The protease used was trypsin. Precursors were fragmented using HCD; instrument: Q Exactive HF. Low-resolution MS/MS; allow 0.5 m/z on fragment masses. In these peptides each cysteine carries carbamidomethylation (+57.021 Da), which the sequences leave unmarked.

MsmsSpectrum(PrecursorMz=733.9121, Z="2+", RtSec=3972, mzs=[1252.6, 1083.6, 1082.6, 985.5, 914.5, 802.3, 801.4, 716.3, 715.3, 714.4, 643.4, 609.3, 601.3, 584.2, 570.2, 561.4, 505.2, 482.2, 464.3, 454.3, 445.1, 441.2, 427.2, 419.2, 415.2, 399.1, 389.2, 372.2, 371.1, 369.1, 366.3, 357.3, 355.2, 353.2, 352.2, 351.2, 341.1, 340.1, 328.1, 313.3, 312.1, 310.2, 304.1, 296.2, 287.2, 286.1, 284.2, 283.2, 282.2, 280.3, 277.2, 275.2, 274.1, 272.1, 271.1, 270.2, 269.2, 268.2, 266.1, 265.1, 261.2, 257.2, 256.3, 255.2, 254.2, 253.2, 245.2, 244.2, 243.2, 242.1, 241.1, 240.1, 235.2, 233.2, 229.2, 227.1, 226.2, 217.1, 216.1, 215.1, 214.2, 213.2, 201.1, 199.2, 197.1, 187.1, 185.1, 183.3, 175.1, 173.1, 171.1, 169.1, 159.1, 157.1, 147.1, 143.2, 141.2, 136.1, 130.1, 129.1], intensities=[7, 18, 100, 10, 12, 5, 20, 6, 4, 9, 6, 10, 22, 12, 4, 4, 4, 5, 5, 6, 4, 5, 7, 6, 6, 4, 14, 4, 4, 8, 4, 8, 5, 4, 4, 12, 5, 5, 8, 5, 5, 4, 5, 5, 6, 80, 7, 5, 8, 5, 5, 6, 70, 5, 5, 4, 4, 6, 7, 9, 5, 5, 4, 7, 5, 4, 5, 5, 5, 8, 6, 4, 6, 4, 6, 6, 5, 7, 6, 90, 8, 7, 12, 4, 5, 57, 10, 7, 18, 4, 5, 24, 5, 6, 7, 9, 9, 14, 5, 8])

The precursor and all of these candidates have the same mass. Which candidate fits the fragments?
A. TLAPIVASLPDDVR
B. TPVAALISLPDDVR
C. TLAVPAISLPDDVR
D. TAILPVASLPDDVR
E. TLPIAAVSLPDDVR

TLAVPAISLPDDVR, option C.

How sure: 0.99
Peak assignments:
157.1 y1-H2O+
175.1 y1+
187.1 a2+
197.1 b2-H2O+
215.1 b2+
257.2 y2-NH3+
268.2 b3-H2O+
274.1 y2+
286.1 b3+
357.3 a4+
371.1 y3-H2O+
372.2 y3-NH3+
389.2 y3+
454.3 a5+
464.3 b5-H2O+
482.2 b5+
584.2 y5-NH3+
601.3 y5+
714.4 y6+
715.3 y6+ isotope
801.4 y7+
802.3 y7+ isotope
914.5 y8+
985.5 y9+
1082.6 y10+
1083.6 y10+ isotope
1252.6 y12+